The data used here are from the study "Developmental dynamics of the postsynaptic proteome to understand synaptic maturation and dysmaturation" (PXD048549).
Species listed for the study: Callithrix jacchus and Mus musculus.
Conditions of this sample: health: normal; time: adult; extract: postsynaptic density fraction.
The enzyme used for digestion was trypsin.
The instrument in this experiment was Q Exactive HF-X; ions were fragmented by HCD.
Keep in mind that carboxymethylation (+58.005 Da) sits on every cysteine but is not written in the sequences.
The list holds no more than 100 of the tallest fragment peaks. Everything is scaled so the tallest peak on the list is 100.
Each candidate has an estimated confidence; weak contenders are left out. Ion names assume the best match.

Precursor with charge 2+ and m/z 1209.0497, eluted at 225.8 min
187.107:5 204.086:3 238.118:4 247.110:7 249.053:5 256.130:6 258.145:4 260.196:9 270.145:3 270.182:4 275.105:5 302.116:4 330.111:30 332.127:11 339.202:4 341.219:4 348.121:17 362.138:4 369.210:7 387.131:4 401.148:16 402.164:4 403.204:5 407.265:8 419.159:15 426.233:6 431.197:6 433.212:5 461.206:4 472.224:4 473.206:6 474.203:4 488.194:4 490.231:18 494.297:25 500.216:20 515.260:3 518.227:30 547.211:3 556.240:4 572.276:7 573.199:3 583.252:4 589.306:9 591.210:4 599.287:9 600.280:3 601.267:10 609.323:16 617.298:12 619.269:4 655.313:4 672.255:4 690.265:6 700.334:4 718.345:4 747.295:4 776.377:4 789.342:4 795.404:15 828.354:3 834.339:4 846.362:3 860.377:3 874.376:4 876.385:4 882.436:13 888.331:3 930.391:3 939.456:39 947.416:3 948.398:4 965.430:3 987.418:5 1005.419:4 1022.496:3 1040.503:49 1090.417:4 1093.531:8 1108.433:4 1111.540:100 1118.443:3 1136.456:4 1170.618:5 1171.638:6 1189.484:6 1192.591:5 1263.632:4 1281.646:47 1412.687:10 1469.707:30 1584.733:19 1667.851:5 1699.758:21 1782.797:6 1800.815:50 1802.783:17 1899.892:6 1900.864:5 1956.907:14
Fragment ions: 260.196 [y2 +LK], 407.265 [y3 +F], 494.297 [y4 +S], 609.323 [y5 +D], 795.404 [y6 +W], 882.436 [y7 +S], 939.456 [y8 +G], 1040.503 [y9 +T], 1111.540 [y10 +A], 1281.646 [y12 +AV], 1412.687 [y13 +M], 1469.707 [y14 +G], 1584.733 [y15 +D], 1699.758 [y16 +D], 1800.815 [y17 +T], 1899.892 [y18 +V], 1956.907 [y19 +G], 187.107 [b2 +VS], 348.121 [b3 +C], 461.206 [b4 +L], 518.227 [b5 +G], 617.298 [b6 +V], 718.345 [b7 +T], 948.398 [b9 +DD], 1005.419 [b10 +G], 1136.456 [b11 +M], 1022.496 [y9-H2O], 1093.531 [y10-H2O], 1192.591 [y11-H2O], 1263.632 [y12-H2O], 1782.797 [y17-H2O], 330.111 [b3-H2O], 500.216 [b5-H2O], 599.287 [b6-H2O], 700.334 [b7-H2O], 930.391 [b9-H2O], 1118.443 [b11-H2O], 1189.484 [b12-H2O], 433.212 [a4], 490.231 [a5], 247.110 [internal CL-CO], 249.053 [internal SC], 258.145 [internal GVT], 270.182 [internal LGV], 275.105 [internal CL], 302.116 [internal WD], 332.127 [internal CLG], 362.138 [internal SCL], 419.159 [internal SCLG], 431.197 [internal CLGV]
Top candidate: VSCLGVTDDGMAVATGSWDSFLK, probability 0.99
PTMs: only the fixed ones | Elemental formula: C104H161N25O37S2 | Backbone bonds with an ion: 19 of 22 | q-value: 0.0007 | Residues whose order the peaks leave open: V1-S2, A12-V13, L22-K23